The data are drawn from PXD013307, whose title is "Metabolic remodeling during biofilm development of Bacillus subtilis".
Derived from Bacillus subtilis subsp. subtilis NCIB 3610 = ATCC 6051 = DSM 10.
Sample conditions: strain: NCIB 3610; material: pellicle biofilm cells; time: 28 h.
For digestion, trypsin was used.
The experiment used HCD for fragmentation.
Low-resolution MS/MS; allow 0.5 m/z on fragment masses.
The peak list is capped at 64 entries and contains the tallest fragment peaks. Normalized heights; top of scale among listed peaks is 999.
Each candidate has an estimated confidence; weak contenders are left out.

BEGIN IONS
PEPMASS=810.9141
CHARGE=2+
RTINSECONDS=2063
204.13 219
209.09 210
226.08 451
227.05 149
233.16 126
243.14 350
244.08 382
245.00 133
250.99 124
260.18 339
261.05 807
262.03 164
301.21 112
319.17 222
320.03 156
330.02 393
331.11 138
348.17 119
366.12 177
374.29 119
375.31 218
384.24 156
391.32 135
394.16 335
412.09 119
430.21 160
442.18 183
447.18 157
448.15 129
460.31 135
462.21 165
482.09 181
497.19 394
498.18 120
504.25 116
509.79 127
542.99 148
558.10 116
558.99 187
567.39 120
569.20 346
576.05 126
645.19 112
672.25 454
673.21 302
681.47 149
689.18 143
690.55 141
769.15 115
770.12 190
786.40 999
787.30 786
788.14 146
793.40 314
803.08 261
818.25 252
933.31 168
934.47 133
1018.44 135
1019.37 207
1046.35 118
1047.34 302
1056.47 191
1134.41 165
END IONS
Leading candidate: RLC(+57.02)LENPYSNLNK
Reliability: 99%
Also possible: none
Modifications: carbamidomethylation on C3
Monoisotopic mass: 1619.8090 Da
Error: +2.9 ppm
Protein match: Polyketide biosynthesis malonyl CoA-acyl carrier protein transacylase PksC (pksC, O34825)
Protein positions: 41-53
Organism: Bacillus subtilis
Measured neutral mass: 1619.814 Da
Residues the ladder does not order: R1-C3, L4-E5, P7-Y8, S9-N10, N12-K13
Peak annotations: y2+ at 261.05 | y3+ at 374.29 | b3+ at 430.21 | b5+ at 672.25 | b6+ at 786.40 | b8+ at 1046.35 | y2-H2O+ at 243.14 | b3-H2O+ at 412.09